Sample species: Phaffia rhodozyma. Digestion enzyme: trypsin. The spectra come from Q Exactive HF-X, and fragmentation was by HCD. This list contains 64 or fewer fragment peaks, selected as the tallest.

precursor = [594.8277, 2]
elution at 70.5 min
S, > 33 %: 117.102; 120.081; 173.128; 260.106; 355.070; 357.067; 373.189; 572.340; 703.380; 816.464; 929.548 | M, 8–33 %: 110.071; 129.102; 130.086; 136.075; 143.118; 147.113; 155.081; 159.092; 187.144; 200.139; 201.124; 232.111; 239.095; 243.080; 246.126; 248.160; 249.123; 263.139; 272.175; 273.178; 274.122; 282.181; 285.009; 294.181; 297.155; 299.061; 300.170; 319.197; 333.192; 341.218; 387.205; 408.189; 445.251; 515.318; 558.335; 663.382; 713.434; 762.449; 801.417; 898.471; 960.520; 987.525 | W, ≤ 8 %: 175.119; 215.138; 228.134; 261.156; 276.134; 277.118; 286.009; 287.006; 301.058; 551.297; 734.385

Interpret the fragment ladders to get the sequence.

Precursor (2+) at m/z 594.8277: neutral mass 1187.641 Da.

In the y series, reading runs from the C-terminus and begins at water plus a proton (19.018):
y1 147.113: +128.095 = K
y2 248.160: +101.047 = T
y3 319.197: +71.037 = A
y5 515.318: +196.121 = perhaps P + V (order unknown)
y6 572.340: +57.022 = G
y7 703.380: +131.040 = M
y8 816.464: +113.084 = L/I
y9 929.548: +113.084 = L/I
The whole peptide (MH+) lies 259.10 above the last y ion, matching perhaps C(+57.02) + V, or M + Q (order unknown)

Series: b; read from: N-terminus; start: a proton (1.007):
b2 260.106: +259.099 = perhaps C(+57.02) + V, or M + Q (order unknown)
b3 373.189: +113.083 = L/I

What the steps support is [259.099]LLMG[196.121]ATK; they leave the rest open. L stands for leucine or isoleucine, which have the same mass.

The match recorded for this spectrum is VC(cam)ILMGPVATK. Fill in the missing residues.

- VC(cam): calculated 259.099, observed 259.099
- PV: calculated 196.121, observed 196.121
Its calculated mass is 1187.641 Da, and the precursor gives 1187.641.

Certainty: 99%
Identified fragments:
ion	m/z
b2	260.11
y8	816.46
y9	929.55
y7	703.38
y6	572.34
b3	373.19
y1-H2O	129.10
y1	147.11
y3	319.20
a2	232.11
y5	515.32
y2	248.16
C(cam)IL internal	387.21
y1-NH3	130.09